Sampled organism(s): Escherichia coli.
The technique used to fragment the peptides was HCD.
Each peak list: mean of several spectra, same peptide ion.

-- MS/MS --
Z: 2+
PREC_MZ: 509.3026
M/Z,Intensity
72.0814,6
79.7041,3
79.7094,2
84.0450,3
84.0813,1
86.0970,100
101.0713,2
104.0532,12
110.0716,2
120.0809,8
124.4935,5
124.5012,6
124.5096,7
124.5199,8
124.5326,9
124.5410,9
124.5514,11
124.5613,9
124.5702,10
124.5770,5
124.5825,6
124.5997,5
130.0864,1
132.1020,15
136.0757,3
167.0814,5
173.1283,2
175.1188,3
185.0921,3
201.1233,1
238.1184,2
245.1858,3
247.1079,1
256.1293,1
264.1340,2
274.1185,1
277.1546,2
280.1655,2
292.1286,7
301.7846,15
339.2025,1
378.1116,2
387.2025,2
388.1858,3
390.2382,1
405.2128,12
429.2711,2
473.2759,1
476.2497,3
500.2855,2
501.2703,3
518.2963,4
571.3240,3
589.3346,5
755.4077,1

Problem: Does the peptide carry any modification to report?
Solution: Nope.

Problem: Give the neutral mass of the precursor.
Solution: Neutral mass: 1016.591 Da; formula: (m/z − 1.00728) × 2.

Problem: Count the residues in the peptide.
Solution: A total of 9 residues.

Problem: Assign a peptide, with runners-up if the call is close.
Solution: QYLIAPSIL
Certainty: very high, 99%

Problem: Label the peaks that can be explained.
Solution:
- y1, 132.1020
- y2, 245.1858
- y4, 429.2711
- b2, 292.1286
- b3, 405.2128
- b4, 518.2963
- b5, 589.3346
- b2-H2O, 274.1185
- b3-H2O, 387.2025
- b3-NH3, 388.1858
- b4-NH3, 501.2703
- b5-H2O, 571.3240
- b7-H2O, 755.4077
- a1, 101.0713
- a2, 264.1340
- int. PS-H2O, 167.0814
- int. SI-CO, 173.1283
- int. PS, 185.0921
- int. SI, 201.1233
- int. APS-H2O, 238.1184
- int. APS, 256.1293
- int. YL, 277.1546
- int. YLI, 390.2382
- imm. Q-NH3, 84.0450
- imm. L/I, 86.0970
- imm. Y, 136.0757